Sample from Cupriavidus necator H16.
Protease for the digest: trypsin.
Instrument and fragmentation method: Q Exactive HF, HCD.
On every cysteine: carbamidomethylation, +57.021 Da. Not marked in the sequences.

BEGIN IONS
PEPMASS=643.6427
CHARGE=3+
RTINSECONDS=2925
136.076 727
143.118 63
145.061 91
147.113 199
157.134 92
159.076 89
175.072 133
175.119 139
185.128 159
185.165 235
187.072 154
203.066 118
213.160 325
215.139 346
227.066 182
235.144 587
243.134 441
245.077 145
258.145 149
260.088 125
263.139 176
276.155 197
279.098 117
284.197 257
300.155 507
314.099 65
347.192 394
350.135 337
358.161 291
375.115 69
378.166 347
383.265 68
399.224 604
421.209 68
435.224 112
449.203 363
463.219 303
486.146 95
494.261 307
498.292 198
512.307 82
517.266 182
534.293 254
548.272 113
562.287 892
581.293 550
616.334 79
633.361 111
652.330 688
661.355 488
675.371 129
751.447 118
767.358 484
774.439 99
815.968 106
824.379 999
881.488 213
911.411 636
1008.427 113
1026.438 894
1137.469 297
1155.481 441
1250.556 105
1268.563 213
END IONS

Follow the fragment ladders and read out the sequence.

The precursor at m/z 643.6427 with charge 3+ has a neutral mass of 1927.906 Da.

y-ion ladder, read starting at the C-terminus, from H2O plus a proton (19.018):
y1 147.113: +128.095 = K
y2 276.155: +129.042 = E
y3 347.192: +71.037 = A
y4 494.261: +147.069 = F
y5 581.293: +87.032 = S
y6 652.330: +71.037 = A
y7 767.358: +115.028 = D
y8 824.379: +57.021 = G
y9 911.411: +87.032 = S
y10 1026.438: +115.027 = D
y11 1155.481: +129.043 = E
y12 1268.563: +113.082 = L/I
Beyond the last y ion, up to the whole peptide (MH+): 660.35 = an open gap

The b-ion series, read from the N-terminus, with a start of 1.007 (one proton):
b2 263.139: +262.132 = a gap (could be V + Y, in either order)
b3 378.166: +115.027 = D
b4 449.203: +71.037 = A
b5 562.287: +113.084 = L/I
b6 661.355: +99.068 = V
b7 774.439: +113.084 = L/I

Partial sequence: <gap 262.132>DALVLEDSGDASFAEK. Any L could be I.

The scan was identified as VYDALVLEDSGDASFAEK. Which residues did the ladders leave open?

262.132 = VY (calculated 262.132)
Total: 1927.905 Da calculated, 1927.906 Da from the precursor.

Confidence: high, 99%
Peak labels:
mz,ion
136.076,Y immonium
145.061,int(SG)
147.113,y1
157.134,int(AL-CO)
159.076,int(AS)
175.072,int(DS-CO)
185.128,int(AL)
185.165,int(LV-CO)
187.072,int(DA)
203.066,int(DS)
213.160,int(LV)
215.139,int(LE-CO)
227.066,int(ED-H2O)
235.144,a2
243.134,int(LE)
245.077,int(ED)
258.145,y2-H2O
260.088,int(DSG)
263.139,b2
276.155,y2
279.098,int(YD)
284.197,int(ALV)
300.155,int(DAL)
347.192,y3
350.135,int(YDA)
358.161,int(LED)
375.115,int(DSGD)
378.166,b3
399.224,int(DALV)
421.209,a4
449.203,b4
463.219,int(YDAL)
494.261,y4
534.293,a5
562.287,b5
581.293,y5
633.361,a6
652.330,y6
661.355,b6
767.358,y7
774.439,b7
824.379,y8
911.411,y9
1008.427,y10-H2O
1026.438,y10
1137.469,y11-H2O
1155.481,y11
1250.556,y12-H2O
1268.563,y12